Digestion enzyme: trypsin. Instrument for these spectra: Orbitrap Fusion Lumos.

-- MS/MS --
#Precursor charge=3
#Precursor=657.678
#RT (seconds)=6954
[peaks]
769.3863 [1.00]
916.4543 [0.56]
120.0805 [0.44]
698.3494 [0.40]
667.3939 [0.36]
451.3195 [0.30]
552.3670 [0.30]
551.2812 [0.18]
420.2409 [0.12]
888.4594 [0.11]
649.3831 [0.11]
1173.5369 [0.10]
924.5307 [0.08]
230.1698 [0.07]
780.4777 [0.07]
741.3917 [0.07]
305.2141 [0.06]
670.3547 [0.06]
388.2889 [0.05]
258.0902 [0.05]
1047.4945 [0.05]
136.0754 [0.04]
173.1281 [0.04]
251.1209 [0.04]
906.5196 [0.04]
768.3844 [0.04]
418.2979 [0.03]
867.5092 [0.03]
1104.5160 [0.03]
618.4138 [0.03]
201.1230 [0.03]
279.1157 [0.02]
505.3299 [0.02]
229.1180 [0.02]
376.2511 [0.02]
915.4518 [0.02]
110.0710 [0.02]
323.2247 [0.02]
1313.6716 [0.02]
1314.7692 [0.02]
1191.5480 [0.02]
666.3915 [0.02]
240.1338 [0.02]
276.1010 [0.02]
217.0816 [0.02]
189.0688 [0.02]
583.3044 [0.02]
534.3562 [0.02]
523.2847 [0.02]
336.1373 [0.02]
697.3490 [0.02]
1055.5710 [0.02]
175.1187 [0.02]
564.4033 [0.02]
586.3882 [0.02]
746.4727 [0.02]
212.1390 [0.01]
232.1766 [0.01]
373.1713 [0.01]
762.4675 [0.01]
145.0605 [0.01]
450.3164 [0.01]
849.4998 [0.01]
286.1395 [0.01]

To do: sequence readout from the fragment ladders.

Charge 3+ and m/z 657.678 put the neutral mass of the precursor at 1970.012 Da.

y ions: C-terminus first, starting mass water plus a proton (19.018):
y1 451.3195: +432.3017 = K(+304.21)
y2 552.3670: +101.0475 = T
y3 667.3939: +115.0269 = D
y4 780.4777: +113.0838 = L/I
y5 867.5092: +87.0315 = S
y6 924.5307: +57.0215 = G
y7 1055.5710: +131.0403 = M
Remainder from the last y ion to MH+: 915.45 = a gap, left open

b-ion ladder, read starting at the N-terminus, from a single proton (1.007):
b1 420.2409: +419.2336 = D with the terminal +304.21
b2 551.2812: +131.0403 = M
b3 698.3494: +147.0682 = F
b4 769.3863: +71.0369 = A
b5 916.4543: +147.0680 = F
b6 1047.4945: +131.0402 = M
b7 1104.5160: +57.0215 = G
b8 1191.5480: +87.0320 = S

The peptide that matches is (tmtpro)-DMFAFMGSLDTK(tmtpro), with a calculated mass of 1970.014 Da. Caveat: nothing in these steps tells L from I.

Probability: 99%
Assigned peaks:
imm. F: 120.0805
internal-GS: 145.0605
internal-SL-CO: 173.1281
internal-MG: 189.0688
internal-SL: 201.1230
internal-DT: 217.0816
internal-LD: 229.1180
internal-MF-CO: 251.1209
internal-MGS-H2O: 258.0902
internal-MGS: 276.1010
internal-MF: 279.1157
whole tag: 305.2141
internal-FMG: 336.1373
internal-GSLD: 373.1713
b1: 420.2409
y1: 451.3195
a2: 523.2847
y2-H2O: 534.3562
b2: 551.2812
y2: 552.3670
y3-H2O: 649.3831
y3: 667.3939
a3: 670.3547
b3: 698.3494
a4: 741.3917
y4-H2O: 762.4675
b4: 769.3863
y4: 780.4777
y5-H2O: 849.4998
y5: 867.5092
a5: 888.4594
y6-H2O: 906.5196
b5: 916.4543
y6: 924.5307
b6: 1047.4945
y7: 1055.5710
b7: 1104.5160
b8-H2O: 1173.5369
b8: 1191.5480